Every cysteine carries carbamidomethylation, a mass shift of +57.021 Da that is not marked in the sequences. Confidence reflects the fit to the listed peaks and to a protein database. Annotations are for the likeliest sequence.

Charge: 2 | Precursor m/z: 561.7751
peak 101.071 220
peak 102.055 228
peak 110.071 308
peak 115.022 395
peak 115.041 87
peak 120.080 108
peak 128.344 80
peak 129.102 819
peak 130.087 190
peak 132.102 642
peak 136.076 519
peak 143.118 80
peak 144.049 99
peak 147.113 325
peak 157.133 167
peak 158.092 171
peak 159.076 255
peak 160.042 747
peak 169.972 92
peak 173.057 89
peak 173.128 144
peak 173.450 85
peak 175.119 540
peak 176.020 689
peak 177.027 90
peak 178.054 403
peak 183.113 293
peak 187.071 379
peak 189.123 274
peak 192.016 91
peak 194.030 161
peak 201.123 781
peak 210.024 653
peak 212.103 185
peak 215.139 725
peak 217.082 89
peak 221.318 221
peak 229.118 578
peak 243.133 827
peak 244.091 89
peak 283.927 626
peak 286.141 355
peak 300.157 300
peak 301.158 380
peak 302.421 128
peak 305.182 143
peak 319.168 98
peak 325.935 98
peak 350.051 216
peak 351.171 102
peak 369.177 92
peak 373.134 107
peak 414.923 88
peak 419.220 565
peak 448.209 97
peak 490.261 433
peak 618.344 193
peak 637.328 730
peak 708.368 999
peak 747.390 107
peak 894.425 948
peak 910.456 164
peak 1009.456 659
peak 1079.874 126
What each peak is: 102.055 [imm E], 120.080 [imm F], 129.102 [y1-H2O], 130.087 [y1-NH3], 147.113 [y1], 201.123 [a2], 229.118 [b2], 286.141 [b3], 305.182 [y3], 319.168 [y7++], 373.134 [internal DGEA], 419.220 [y5], 490.261 [y6], 637.328 [y7], 708.368 [y8], 894.425 [y10], 1009.456 [y11]
Call: IDGEAFAGGSAK [almost certain]
Molecular formula: C48H75N13O18
Intensity explained: 39%
Precursor neutral mass: 1121.536 Da
Stretches of unproven order: S10-A11

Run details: Proteolysis was carried out with trypsin. Spectrometer: Orbitrap Fusion. Note that fragments of known charge are reported as if singly charged.